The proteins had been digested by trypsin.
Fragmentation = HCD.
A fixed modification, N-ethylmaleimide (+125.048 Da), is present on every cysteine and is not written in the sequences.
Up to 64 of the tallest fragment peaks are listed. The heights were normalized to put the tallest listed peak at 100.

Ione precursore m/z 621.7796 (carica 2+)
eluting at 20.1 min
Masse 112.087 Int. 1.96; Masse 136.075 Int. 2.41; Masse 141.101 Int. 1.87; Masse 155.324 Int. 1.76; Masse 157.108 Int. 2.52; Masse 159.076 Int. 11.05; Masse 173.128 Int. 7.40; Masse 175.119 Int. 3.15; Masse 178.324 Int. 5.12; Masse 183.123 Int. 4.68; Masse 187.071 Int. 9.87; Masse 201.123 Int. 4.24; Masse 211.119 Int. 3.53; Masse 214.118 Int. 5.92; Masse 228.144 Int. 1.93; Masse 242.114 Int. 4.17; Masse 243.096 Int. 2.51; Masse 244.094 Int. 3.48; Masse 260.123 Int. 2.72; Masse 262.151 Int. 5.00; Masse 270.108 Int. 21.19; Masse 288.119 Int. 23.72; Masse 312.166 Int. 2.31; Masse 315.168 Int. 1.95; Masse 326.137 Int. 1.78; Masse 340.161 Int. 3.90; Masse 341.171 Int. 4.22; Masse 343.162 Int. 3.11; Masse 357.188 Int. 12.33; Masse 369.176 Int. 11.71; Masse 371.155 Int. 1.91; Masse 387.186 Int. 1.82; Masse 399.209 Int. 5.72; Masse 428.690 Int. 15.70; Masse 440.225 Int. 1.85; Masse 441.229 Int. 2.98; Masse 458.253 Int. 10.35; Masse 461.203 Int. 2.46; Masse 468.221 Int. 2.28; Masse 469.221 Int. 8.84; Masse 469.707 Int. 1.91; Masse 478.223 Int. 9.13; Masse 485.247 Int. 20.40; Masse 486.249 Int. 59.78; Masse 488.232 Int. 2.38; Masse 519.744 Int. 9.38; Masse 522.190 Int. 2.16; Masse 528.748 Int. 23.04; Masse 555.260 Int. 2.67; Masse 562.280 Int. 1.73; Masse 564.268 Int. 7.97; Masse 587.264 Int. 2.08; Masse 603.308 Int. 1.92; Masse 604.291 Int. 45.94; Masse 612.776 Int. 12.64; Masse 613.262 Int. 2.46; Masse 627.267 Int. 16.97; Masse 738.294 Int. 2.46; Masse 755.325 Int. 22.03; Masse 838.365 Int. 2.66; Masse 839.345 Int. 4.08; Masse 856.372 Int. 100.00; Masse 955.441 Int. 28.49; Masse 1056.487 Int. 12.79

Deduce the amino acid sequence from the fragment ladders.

The 2+ precursor ion, m/z 621.7796, has neutral mass 1241.545 Da.

Stepping through the y ions from the C-terminus, beginning from water plus a proton (19.018):
y1 175.119: +156.101 = R
y2 262.151: +87.032 = S
y3 399.209: +137.058 = H
y4 627.267: +228.058 = C(+125.05)
y5 755.325: +128.058 = Q
y6 856.372: +101.047 = T
y7 955.441: +99.069 = V
y8 1056.487: +101.046 = T
Remaining mass between the last y ion and MH+: 186.06 = a gap (could be W, or A + D, or E + G, in either order)

b series, read from the N-terminus, starting from a proton (1.007):
b(n) 187.071: +186.064 = a gap (could be W, or A + D, or E + G, in either order)
b(n) 288.119: +101.048 = T
b(n) 387.186: +99.067 = V
b(n) 488.232: +101.046 = T

Putting the steps together: [gap 186.064]TVTQCHSR. This is not a full sequence.

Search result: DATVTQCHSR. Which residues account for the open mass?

186.064 = DA (calculated 186.064)
Total: 1241.546 Da calculated, 1241.545 Da from the precursor.

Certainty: 99%
Fragment matches:
112.087: immonium R-NH3
157.108: y1-H2O
159.076: a2
173.128: TV-CO internal
175.119: y1
187.071: b2
201.123: TV internal
260.123: a3
262.151: y2
270.108: b3-H2O
288.119: b3
369.176: b4-H2O
387.186: b4
399.209: y3
428.690: y6++
469.221: y7-H2O++
469.707: y7-NH3++
478.223: y7++
488.232: b5
519.744: y8-H2O++
528.748: y8++
555.260: y9-H2O++
564.268: y9++
612.776: p-H2O++
613.262: p-NH3++
627.267: y4
738.294: y5-NH3
755.325: y5
838.365: y6-H2O
839.345: y6-NH3
856.372: y6
955.441: y7
1056.487: y8